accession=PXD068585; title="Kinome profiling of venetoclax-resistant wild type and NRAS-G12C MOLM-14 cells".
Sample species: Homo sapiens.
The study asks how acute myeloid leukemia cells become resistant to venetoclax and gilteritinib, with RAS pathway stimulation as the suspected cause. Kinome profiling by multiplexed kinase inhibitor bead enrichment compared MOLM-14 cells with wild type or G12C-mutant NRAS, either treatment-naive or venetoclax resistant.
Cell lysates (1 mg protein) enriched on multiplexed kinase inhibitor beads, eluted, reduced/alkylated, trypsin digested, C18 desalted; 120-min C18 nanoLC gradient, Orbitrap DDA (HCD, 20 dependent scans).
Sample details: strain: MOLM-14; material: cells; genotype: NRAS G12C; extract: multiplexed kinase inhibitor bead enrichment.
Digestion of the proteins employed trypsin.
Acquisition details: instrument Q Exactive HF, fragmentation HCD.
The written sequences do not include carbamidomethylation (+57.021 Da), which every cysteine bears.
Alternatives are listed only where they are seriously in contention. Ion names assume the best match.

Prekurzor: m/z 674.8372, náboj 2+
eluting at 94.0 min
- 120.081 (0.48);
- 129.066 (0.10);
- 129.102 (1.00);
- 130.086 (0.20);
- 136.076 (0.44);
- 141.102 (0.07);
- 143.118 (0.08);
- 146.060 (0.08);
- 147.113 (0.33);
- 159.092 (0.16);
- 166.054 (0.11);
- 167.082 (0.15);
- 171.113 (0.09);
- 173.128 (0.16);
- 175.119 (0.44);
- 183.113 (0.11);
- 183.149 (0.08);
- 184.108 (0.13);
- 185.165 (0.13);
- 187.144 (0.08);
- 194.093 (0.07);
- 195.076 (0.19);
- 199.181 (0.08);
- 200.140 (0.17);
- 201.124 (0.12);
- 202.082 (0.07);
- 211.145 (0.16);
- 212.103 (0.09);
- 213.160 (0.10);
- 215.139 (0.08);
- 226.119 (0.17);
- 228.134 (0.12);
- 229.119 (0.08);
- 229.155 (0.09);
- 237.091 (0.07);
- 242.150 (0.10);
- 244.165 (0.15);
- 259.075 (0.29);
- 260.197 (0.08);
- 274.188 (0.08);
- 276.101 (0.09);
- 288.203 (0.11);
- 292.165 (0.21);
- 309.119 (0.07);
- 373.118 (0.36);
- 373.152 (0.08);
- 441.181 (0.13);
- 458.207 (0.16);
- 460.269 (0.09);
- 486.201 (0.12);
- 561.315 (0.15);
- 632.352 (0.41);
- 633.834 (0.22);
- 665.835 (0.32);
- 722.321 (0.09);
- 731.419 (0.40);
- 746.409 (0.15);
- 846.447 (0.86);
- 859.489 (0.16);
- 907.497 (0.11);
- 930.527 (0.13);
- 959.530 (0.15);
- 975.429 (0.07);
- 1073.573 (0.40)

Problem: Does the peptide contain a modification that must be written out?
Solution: Yes. Present: oxidation on M2.

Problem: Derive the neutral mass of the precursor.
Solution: Multiplying (m/z − 1.00728) by 2 gives a neutral mass of 1347.660 Da.

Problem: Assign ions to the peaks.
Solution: 159.092 (immonium W) | 175.119 (y1) | 212.103 (b2-64) | 259.075 (b2-17) | 274.188 (y2) | 276.101 (b2) | 373.118 (b3-17) | 460.269 (y3) | 486.201 (b4-17) | 561.315 (y4) | 632.352 (y5) | 665.835 (p-18(2+)) | 731.419 (y6) | 846.447 (y7) | 959.530 (y8) | 1073.573 (y9)

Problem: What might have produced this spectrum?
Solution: QM[Oxidation]NIDVATWVR (very high)

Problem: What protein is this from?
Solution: Serine/threonine-protein kinase N1 (PKN1, Q16512), residues 507 to 517.

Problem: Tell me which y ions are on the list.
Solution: y1, y2, y3, y4, y5, y6, y7, y8 and y9.

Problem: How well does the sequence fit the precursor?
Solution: -0.5 ppm, based on a calculated m/z of 674.8375.